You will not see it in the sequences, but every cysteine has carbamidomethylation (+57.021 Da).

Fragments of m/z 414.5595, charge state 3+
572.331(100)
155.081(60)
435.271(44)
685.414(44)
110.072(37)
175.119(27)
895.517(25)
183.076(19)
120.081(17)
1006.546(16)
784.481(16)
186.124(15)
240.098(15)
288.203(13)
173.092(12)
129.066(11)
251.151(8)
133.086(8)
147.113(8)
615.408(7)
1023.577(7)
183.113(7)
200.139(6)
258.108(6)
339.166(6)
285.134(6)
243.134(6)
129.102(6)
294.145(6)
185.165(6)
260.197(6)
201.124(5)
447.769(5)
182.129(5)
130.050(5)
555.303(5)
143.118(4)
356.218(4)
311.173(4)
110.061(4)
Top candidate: EAEQVLHFLR (prob. 99%)
Mods: none
Monoisotopic mass: 1240.6564 Da
Precursor mass error: +0.2 ppm
Intensity explained: 66%
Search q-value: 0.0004
Assignments:
Imm-H: 110.072
Imm-F: 120.081
a2: 173.092
y1: 175.119
b2-H2O: 183.076
EQ-H2O internal: 240.098
LH internal: 251.151
EQ internal: 258.108
HF internal: 285.134
y2: 288.203
y3: 435.271
y4-NH3: 555.303
y4: 572.331
y5: 685.414
y6: 784.481
y7-NH3: 895.517
y8-H2O: 1023.577

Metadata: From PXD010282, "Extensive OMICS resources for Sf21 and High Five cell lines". The study covers Spodoptera frugiperda and Trichoplusia ni. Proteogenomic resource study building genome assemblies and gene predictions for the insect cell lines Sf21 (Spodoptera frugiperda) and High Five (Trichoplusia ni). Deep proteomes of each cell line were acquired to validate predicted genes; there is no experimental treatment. Recorded for this sample: strain: Sf21; material: cells; extract: tryptic peptides, high pH reversed-phase prefractionated; method: MaxQuant Andromeda peak list, HCD FTMS. Digested with trypsin. The software merged each recognised isotope cluster into one peak at charge 1.